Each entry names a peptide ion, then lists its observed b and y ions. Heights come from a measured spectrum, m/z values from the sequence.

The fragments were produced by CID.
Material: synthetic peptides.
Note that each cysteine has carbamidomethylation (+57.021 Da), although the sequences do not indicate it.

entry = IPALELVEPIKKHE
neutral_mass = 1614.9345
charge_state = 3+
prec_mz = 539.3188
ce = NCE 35
M/Z, Abundance [%], Ion
207.111, 1, y3 2+
211.144, 5, b2
271.158, 1, y4 2+
282.181, 6, b3
285.119, 10, y2
376.227, 20, y6 2+
395.265, 3, b4
413.214, 3, y3
440.748, 18, y7 2+
490.282, 19, y8 2+
524.308, 18, b5
541.309, 1, y4
546.824, 4, y9 2+
602.371, 7, b11 2+
611.346, 21, y10 2+
637.392, 6, b6
654.393, 2, y5
666.419, 10, b12 2+
667.888, 18, y11 2+
703.406, 46, y12 2+
734.948, 100, b13 2+
736.460, 11, b7
751.932, 83, y13 2+
865.503, 4, b8
880.489, 2, y7
962.556, 1, b9
979.557, 1, y8
1075.640, 1, b10
1092.641, 1, y9
1203.735, 1, b11
1221.684, 1, y10
1331.830, 1, b12

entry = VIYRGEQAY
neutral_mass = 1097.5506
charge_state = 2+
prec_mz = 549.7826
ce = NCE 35
M/Z, Abundance [%], Ion
182.081, 34, y1
213.160, 16, b2
253.118, 29, y2
266.666, 1, b4 2+
295.176, 1, b5 2+
362.175, 1, y6 2+
376.223, 2, b3
381.177, 8, y3
423.727, 14, b7 2+
443.706, 4, y7 2+
459.246, 100, b8 2+
500.248, 3, y8 2+
510.219, 1, y4
532.324, 18, b4
567.241, 4, y5
589.346, 2, b5
718.388, 20, b6
723.342, 7, y6
846.447, 53, b7
886.405, 66, y7
917.484, 86, b8
999.489, 1, y8

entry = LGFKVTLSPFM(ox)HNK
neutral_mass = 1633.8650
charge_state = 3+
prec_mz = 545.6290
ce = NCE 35
M/Z, Abundance [%], Ion
171.113, 1, b2
261.156, 10, y2
273.129, 2, y4 2+
273.176, 2, b5 2+
318.181, 3, b3
323.700, 1, b6 2+
346.663, 1, y5 2+
380.242, 3, b7 2+
395.189, 100, y6 2+
398.215, 10, y3
423.758, 10, b8 2+
438.705, 34, y7 2+
446.276, 5, b4
472.284, 6, b9 2+
495.247, 8, y8 2+
545.250, 1, y4
545.345, 1, b5
545.771, 1, y9 2+
545.818, 1, b10 2+
595.305, 15, y10 2+
619.336, 6, b11 2+
646.392, 14, b6
659.353, 15, y11 2+
687.866, 13, b12 2+
692.318, 19, y5
732.887, 8, y12 2+
744.887, 5, b13 2+
759.476, 29, b7
761.398, 31, y13 2+
789.371, 62, y6
846.508, 47, b8
876.403, 12, y7
943.561, 2, b9
989.487, 1, y8
1090.535, 2, y9
1090.630, 2, b10
1189.603, 1, y10
1237.665, 1, b11

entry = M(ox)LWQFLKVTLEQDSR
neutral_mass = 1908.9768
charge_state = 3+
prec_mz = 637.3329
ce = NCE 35
M/Z, Abundance [%], Ion
189.093, 1, y3 2+
253.122, 1, y4 2+
261.127, 7, b2
262.151, 28, y2
317.643, 1, y5 2+
374.185, 6, y6 2+
377.178, 8, y3
424.709, 8, y7 2+
447.206, 14, b3
474.243, 2, y8 2+
482.260, 7, b7 2+
505.237, 43, y4
531.794, 11, b8 2+
538.291, 7, y9 2+
575.265, 8, b4
582.318, 24, b9 2+
594.833, 7, y10 2+
634.279, 1, y5
668.367, 15, y11 2+
703.381, 13, b11 2+
722.333, 4, b5
732.396, 30, y12 2+
747.363, 35, y6
767.410, 7, b12 2+
825.436, 100, y13 2+
835.417, 26, b6
848.411, 23, y7
868.440, 3, b14 2+
881.978, 6, y14 2+
947.479, 6, y8
963.512, 5, b7
1062.580, 6, b8
1075.574, 1, y9
1163.628, 4, b9
1188.658, 1, y10
1276.712, 2, b10
1335.727, 1, y11
1405.755, 1, b11
1463.785, 1, y12

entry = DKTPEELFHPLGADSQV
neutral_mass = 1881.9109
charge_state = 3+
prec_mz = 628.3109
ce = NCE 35
M/Z, Abundance [%], Ion
244.129, 1, b2
246.145, 2, y2
286.140, 1, b5 2+
333.177, 1, y3
345.177, 1, b3
350.661, 2, b6 2+
407.203, 3, b7 2+
442.230, 1, b4
448.204, 1, y4
462.233, 1, y9 2+
480.737, 5, b8 2+
519.241, 1, y5
535.767, 2, y10 2+
549.267, 5, b9 2+
571.272, 11, b5
576.262, 4, y6
592.309, 8, y11 2+
654.335, 18, b11 2+
682.846, 10, b12 2+
689.346, 1, y7
700.315, 4, b6
718.364, 24, b13 2+
721.352, 1, y13 2+
769.878, 2, y14 2+
775.878, 100, b14 2+
786.399, 1, y8
813.399, 4, b7
819.394, 66, b15 2+
820.402, 10, y15 2+
923.458, 1, y9
960.467, 1, b8
1070.526, 1, y10
1097.526, 1, b9
1183.611, 1, y11
1194.579, 1, b10
1307.663, 1, b11
1312.653, 1, y12

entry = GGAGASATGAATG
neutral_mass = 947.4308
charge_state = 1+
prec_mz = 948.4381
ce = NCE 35
M/Z, Abundance [%], Ion
314.146, 1, b5
376.183, 1, y5
401.178, 1, b6
472.215, 4, b7
477.230, 16, y6
548.267, 11, y7
573.263, 12, b8
630.284, 7, b9
635.299, 13, y8
701.321, 39, b10
706.337, 3, y9
763.358, 6, y10
772.358, 90, b11
834.395, 7, y11
873.406, 100, b12
891.417, 1, y12

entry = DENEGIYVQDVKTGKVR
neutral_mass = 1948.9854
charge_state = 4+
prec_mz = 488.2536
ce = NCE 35
M/Z, Abundance [%], Ion
153.773, 1, y4 3+
175.119, 1, y1
230.154, 1, y6 3+
230.156, 1, y4 2+
245.077, 10, b2
263.176, 1, y7 3+
274.187, 1, y2
280.679, 1, y5 2+
344.205, 2, y9 3+
344.727, 2, y6 2+
359.120, 1, b3
377.228, 6, y10 3+
394.261, 4, y7 2+
402.282, 1, y3
431.582, 31, y11 3+
451.775, 6, y8 2+
459.304, 1, y4
469.277, 7, y12 3+
488.162, 1, b4
488.284, 1, y13 3+
515.804, 11, y9 2+
531.298, 10, y14 3+
545.184, 3, b5
560.352, 1, y5
565.338, 10, y10 2+
569.313, 100, y15 3+
592.632, 1, b16 3+
612.327, 2, y16 3+
646.870, 43, y11 2+
658.268, 3, b6
688.446, 1, y6
703.412, 2, y12 2+
731.922, 20, y13 2+
746.352, 1, b13 2+
787.515, 1, y7
796.444, 1, y14 2+
821.331, 2, b7
902.542, 1, y8
920.400, 1, b8
1030.600, 1, y9
1048.458, 1, b9

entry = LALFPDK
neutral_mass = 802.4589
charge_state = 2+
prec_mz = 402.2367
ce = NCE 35
M/Z, Abundance [%], Ion
147.113, 1, y1
185.128, 36, b2
253.634, 5, y4 2+
262.140, 1, y2
298.213, 8, b3
310.176, 5, y5 2+
345.695, 1, y6 2+
359.193, 11, y3
445.281, 3, b4
506.261, 23, y4
542.334, 1, b5
619.345, 100, y5
657.361, 1, b6
690.382, 11, y6

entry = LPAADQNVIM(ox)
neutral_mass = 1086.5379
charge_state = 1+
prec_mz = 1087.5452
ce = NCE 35
M/Z, Abundance [%], Ion
353.218, 1, b4
378.206, 1, y3
468.245, 8, b5
492.249, 3, y4
596.304, 16, b6
620.307, 7, y5
710.347, 16, b7
735.334, 3, y6
806.371, 7, y7
809.415, 83, b8
877.408, 10, y8
922.499, 100, b9
974.461, 9, y9

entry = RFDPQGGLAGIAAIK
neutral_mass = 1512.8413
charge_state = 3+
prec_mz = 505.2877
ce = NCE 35
M/Z, Abundance [%], Ion
147.113, 1, y1
258.181, 1, y5 2+
260.197, 2, y2
286.692, 1, y6 2+
304.177, 1, b2
322.211, 9, y7 2+
322.661, 9, b5 2+
331.234, 6, y3
351.172, 4, b6 2+
378.753, 2, y8 2+
379.683, 7, b7 2+
402.271, 5, y4
407.263, 3, y9 2+
419.204, 6, b3
436.225, 45, b8 2+
471.743, 100, b9 2+
500.254, 1, b10 2+
515.355, 6, y5
516.257, 2, b4
548.330, 8, y12 2+
556.796, 8, b11 2+
572.377, 60, y6
592.315, 14, b12 2+
605.843, 1, y13 2+
627.833, 10, b13 2+
643.414, 32, y7
644.315, 14, b5
679.377, 1, y14 2+
684.375, 24, b14 2+
701.337, 2, b6
756.498, 2, y8
758.358, 15, b7
813.519, 2, y9
870.541, 5, y10
871.442, 8, b8
942.479, 1, b9
998.599, 1, y11
999.501, 1, b10
1254.659, 1, b13

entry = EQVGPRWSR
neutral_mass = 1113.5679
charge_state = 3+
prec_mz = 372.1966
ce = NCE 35
M/Z, Abundance [%], Ion
175.119, 1, y1
224.619, 1, y3 2+
258.108, 1, b2
262.151, 1, y2
334.180, 1, b6 2+
351.196, 9, y5 2+
357.177, 1, b3
379.706, 100, y6 2+
414.198, 1, b4
429.241, 13, y7 2+
448.230, 2, y3
470.735, 1, b8 2+
511.251, 1, b5
667.352, 1, b6
758.406, 1, y6

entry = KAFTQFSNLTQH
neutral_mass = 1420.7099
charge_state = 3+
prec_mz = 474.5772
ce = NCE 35
M/Z, Abundance [%], Ion
156.077, 6, y1
174.108, 1, b3 2+
193.095, 1, y3 2+
200.139, 2, b2
249.637, 3, y4 2+
284.135, 3, y2
288.661, 7, b5 2+
306.659, 3, y5 2+
347.208, 2, b3
350.175, 10, y6 2+
362.195, 15, b6 2+
385.183, 51, y3
405.711, 36, b7 2+
423.709, 11, y7 2+
448.255, 7, b4
462.732, 100, b8 2+
487.738, 2, y8 2+
498.267, 17, y4
519.274, 45, b9 2+
538.262, 3, y9 2+
576.314, 24, b5
612.310, 24, y5
633.828, 3, b11 2+
647.315, 4, y11 2+
699.342, 13, y6
723.382, 12, b6
810.414, 5, b7
846.410, 3, y7
924.457, 5, b8
974.469, 1, y8
1037.542, 1, b9

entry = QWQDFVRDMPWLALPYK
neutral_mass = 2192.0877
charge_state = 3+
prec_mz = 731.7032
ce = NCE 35
M/Z, Abundance [%], Ion
296.179, 1, y5 2+
310.176, 3, y2
315.145, 5, b2
352.721, 1, y6 2+
407.229, 43, y3
443.204, 2, b3
445.760, 3, y7 2+
480.738, 2, b7 2+
494.287, 99, y8 2+
520.313, 28, y4
538.251, 13, b8 2+
558.231, 6, b4
591.350, 41, y5
603.772, 10, b9 2+
617.320, 1, y10 2+
652.298, 6, b10 2+
695.371, 43, y11 2+
704.434, 48, y6
705.299, 18, b5
744.905, 26, y12 2+
745.338, 26, b11 2+
801.880, 5, b12 2+
804.367, 3, b6
818.439, 69, y13 2+
837.398, 12, b13 2+
875.953, 42, y14 2+
890.513, 27, y7
893.940, 6, b14 2+
939.982, 71, y15 2+
942.467, 1, b15 2+
960.469, 3, b7
987.566, 100, y8
1023.998, 4, b16 2+
1033.022, 7, y16 2+
1075.496, 3, b8
1118.607, 15, y9
1206.536, 8, b9
1233.634, 1, y10
1303.589, 1, b10
1488.803, 1, y12

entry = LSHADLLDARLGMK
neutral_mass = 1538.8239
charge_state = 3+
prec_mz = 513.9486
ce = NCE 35
M/Z, Abundance [%], Ion
147.113, 1, y1
168.091, 1, y3 2+
201.123, 4, b2
205.113, 1, b4 2+
224.633, 1, y4 2+
278.153, 1, y2
319.169, 1, b6 2+
335.175, 2, y3
338.182, 100, b3
338.202, 100, y6 2+
395.716, 5, y7 2+
409.219, 5, b4
433.224, 2, b8 2+
452.258, 5, y8 2+
468.743, 4, b9 2+
508.800, 16, y9 2+
524.246, 9, b5
566.313, 16, y10 2+
601.832, 28, y11 2+
603.336, 4, b11 2+
604.360, 3, y5
631.846, 11, b12 2+
637.330, 7, b6
670.361, 45, y12 2+
675.397, 6, y6
697.366, 19, b13 2+
713.877, 22, y13 2+
750.414, 5, b7
790.424, 6, y7
865.441, 29, b8
903.508, 1, y8
936.479, 1, b9
1016.592, 1, y9
1092.580, 1, b10
1131.619, 1, y10
1202.656, 1, y11
1262.685, 1, b12